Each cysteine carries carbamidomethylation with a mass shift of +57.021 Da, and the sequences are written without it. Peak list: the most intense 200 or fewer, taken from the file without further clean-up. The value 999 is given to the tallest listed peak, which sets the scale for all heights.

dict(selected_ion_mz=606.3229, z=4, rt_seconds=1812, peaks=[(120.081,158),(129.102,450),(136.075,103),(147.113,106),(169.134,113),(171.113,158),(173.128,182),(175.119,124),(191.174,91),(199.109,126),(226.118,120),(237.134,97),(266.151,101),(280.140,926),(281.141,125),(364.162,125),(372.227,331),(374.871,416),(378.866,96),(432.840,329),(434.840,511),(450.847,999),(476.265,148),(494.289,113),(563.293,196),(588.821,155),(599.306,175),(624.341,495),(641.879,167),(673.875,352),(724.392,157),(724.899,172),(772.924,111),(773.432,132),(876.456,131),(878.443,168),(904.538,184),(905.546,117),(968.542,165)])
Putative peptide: (carb)-VHPVSLSDPTVAAHPRPM(ox)VPQK [strong, 85%]; else something unlisted [very weak, 15%]
PTMs: carbamylation on the N-terminus and oxidation on M18
Calculated monoisotopic mass: 2421.2587 Da
Explained intensity: 54%
Bond coverage: 11 of 21
Ion assignments: 129.102 y1-H2O; 147.113 y1; 280.140 b2; 281.141 b2 iso1; 372.227 y3; 476.265 b4; 563.293 b5; 588.821 y10++; 599.306 internal-PVSLSD; 624.341 y11++; 641.879 y12-CH4SO++; 673.875 y12++; 724.392 y13++; 724.899 y13++ iso1; 772.924 y14++; 773.432 y14++ iso1; 878.443 b8; 904.538 y8-CH4SO; 905.546 y8-CH4SO iso1; 968.542 y8

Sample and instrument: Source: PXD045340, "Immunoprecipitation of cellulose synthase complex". The analysed material came from Arabidopsis thaliana. Experimental condition: material: seedlings; genotype: expressing LTi6b-GFP; treatment: control bait LTi6b-GFP; time: 10 days old; extract: GFP-Trap immunoprecipitation, on-bead trypsin digest. Enzyme: trypsin. Spectra from Q Exactive, fragmentation method HCD.